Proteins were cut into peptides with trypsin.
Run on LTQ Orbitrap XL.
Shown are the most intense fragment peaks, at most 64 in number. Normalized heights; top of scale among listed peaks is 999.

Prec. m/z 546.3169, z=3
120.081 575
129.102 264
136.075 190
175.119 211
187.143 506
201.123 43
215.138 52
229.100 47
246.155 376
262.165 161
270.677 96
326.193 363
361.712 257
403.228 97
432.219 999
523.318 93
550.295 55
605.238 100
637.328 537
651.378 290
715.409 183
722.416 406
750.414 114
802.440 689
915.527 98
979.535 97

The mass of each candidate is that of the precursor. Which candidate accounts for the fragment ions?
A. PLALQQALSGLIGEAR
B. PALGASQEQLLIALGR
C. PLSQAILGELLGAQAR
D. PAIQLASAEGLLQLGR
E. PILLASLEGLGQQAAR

Option A, PLALQQALSGLIGEAR.

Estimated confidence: confident, 99%
Fragment annotation: 175.119 -> y1; 246.155 -> y2; 432.219 -> y4; 715.409 -> y7; 802.440 -> y8; 915.527 -> y9; 523.318 -> b5; 651.378 -> b6; 722.416 -> b7; 201.123 -> int LS